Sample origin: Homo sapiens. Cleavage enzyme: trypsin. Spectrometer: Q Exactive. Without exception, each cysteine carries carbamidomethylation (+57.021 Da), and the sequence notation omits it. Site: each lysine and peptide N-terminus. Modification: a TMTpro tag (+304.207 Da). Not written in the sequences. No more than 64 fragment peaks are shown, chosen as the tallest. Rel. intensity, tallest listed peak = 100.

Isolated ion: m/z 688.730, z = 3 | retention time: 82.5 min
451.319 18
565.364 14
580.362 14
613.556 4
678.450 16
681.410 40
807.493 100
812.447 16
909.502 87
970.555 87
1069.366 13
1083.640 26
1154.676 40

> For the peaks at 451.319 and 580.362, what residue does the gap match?
gap=129.043; residue=glutamate (E); residue mass=129.043

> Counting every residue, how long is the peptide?
11 residues long.

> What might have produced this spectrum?
LLFEYLCQLEK (confidence 95%)

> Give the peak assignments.
y1+ 451.32; y2+ 580.36; b3+ 678.45; b4+ 807.49; b5+ 970.56; b6+ 1083.64
Likely co-fragmented peptide: FLLEYIAPMTEK [z=3] - b2+ 565.36; y3+ 681.41; y4+ 812.45; y5+ 909.50; b7+ 1154.68